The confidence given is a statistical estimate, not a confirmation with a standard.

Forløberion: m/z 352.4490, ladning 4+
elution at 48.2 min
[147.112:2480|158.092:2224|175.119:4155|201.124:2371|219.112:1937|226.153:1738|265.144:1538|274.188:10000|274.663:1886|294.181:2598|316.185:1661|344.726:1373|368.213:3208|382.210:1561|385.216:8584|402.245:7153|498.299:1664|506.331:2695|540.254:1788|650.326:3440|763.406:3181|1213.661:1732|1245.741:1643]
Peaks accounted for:
175.119	y1
274.188	y2
402.245	y3
226.153	b2
650.326	b6
763.406	b7
382.210	b7^2
158.092	y1-NH3
385.216	y3-NH3
498.299	y4-NH3
201.124	internal SL
Peptide matches:
* KPHAESLELQVR [0.99]
Modified residues: none
Chemical formula: C61H103N19O19
Calculated mass: 1405.7678 Da
Precursor error: -0.6 ppm
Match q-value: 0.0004
Protein match: Extended synaptotagmin-1 (Esyt1, Q3U7R1)
Location: 842-853
Taxon: Mus musculus
Measured neutral mass: 1405.767 Da
Order taken from the database: K1-P2, H3-S6, E8-L9

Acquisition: The analysed material came from Mus musculus. Digestion enzyme: trypsin. Acquired on Orbitrap Exploris 480 with HCD.